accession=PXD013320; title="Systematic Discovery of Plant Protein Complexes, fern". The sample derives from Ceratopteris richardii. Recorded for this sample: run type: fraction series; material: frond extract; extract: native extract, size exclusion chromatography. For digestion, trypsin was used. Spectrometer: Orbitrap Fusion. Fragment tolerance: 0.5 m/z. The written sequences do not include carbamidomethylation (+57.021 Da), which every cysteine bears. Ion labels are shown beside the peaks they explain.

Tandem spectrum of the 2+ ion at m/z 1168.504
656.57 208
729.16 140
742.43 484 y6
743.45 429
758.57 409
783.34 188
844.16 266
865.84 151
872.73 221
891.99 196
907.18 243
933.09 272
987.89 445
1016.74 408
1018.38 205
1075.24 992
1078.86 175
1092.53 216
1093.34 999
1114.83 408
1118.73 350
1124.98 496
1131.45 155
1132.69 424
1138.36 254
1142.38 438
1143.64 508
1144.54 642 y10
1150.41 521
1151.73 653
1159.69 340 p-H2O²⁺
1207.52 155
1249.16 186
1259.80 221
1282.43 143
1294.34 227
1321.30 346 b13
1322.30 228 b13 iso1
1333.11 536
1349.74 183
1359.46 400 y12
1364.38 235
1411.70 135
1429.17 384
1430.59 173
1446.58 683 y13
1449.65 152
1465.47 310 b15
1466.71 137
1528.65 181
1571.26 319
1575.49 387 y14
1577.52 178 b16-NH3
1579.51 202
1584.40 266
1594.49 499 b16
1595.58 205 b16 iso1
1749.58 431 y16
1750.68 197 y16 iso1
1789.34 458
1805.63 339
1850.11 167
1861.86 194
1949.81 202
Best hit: DGGDIESSESTNEGSEPIDEIR
P(correct): 90%
PTMs: none
Molecular formula: C92H146N26O45
Intensity explained: 26%
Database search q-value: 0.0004
Measured neutral mass: 2334.993 Da
Residues the ladder does not order: D1-E6, T11-N12, G14-S15, P17-R22